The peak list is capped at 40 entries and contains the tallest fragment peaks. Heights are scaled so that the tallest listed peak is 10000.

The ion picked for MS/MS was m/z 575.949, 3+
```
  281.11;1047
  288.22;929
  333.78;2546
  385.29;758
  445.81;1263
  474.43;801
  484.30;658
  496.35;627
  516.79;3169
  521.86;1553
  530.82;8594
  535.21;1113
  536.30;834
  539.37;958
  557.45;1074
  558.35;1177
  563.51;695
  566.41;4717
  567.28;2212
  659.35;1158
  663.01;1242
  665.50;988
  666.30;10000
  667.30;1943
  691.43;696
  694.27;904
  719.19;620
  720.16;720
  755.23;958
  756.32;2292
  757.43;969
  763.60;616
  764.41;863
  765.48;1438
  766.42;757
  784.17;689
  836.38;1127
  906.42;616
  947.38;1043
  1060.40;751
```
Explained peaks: 666.30 y6 | 333.78 y6^2+ | 836.38 y8 +GI | 516.79 y10^2+ +PV | 694.27 b6 | 445.81 b8^2+ +PV | 947.38 b9 +G | 474.43 b9^2+ | 1060.40 b10 +I | 530.82 b10^2+ | 521.86 b10-H2O^2+ or y15^3+ | 667.30 y6 isotope
Hits:
  YEKDSAPVGIPSDYGK, 90%
Calculated mass: 1724.8257 Da
Cleavages seen: 4 of 15
Protein: Malectin domain-containing protein (A0A8W8KCS5)
Protein positions: 62-77
Organism: Magallana gigas
Measured neutral mass: 1724.825 Da
Order not shown by the fragments: Y1-A6, P7-V8, P11-K16

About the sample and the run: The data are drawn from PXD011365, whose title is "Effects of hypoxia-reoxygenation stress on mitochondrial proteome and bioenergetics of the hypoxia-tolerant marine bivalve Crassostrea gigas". Sample: Magallana gigas. Experimental condition: material: gill mitochondria; extract: phosphoprotein-enriched mitochondrial proteins. Proteins were cut into peptides with trypsin. Fragment tolerance: 0.5 m/z.